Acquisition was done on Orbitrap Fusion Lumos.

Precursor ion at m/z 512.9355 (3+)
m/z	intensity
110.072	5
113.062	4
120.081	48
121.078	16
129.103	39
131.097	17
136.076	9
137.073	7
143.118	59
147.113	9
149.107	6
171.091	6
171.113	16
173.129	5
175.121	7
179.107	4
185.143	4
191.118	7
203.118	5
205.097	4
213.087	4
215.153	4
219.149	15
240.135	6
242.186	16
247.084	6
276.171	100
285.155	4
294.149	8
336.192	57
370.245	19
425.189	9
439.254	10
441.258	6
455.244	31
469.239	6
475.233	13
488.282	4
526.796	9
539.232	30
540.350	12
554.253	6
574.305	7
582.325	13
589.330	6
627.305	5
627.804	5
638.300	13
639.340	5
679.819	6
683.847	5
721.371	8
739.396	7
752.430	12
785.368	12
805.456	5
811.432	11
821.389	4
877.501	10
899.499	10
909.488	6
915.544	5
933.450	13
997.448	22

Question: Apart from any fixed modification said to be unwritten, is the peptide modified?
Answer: Yes, this peptide carries oxidation on M12.

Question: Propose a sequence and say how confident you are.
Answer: GLLKQPDFVNMM(+15.99)K
Assignment confidence: 90%
Could also be: GLLKQPDFVNM(+15.99)MK 10%
Same sequence; the site is what is uncertain.

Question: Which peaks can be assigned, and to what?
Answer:
* 143.12 = a2
* 120.08 = F immonium
* 129.10 = y1-H2O
* 539.23 = y4
* 997.45 = y8
* 370.25 = LKQ internal
* 171.11 = b2
* 933.45 = y8-CH4SO
* 475.23 = y4-CH4SO
* 638.30 = y5
* 752.43 = b7
* 785.37 = y6
* 540.35 = b5
* 899.50 = b8
* 425.19 = y3
* 147.11 = y1
* 721.37 = y6-CH4SO
* 294.15 = y2
* 574.31 = y5-CH4SO
* 469.24 = KQPD internal
* 554.25 = y9-H2O²⁺
* 683.85 = y11²⁺
* 627.80 = y10²⁺ iso1
* 627.31 = y10²⁺

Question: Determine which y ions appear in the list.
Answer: y1, y2, y3, y4, y5, y6, y8, y10 and y11.

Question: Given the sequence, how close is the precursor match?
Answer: The error is +0.4 ppm, given a calculated m/z of 512.9353.

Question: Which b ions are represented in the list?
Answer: b2, b5, b7 and b8.

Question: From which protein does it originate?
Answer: Hsp70-Hsp90 organizing protein 2 (HOP2, Q5XEP2), residues 149 to 161.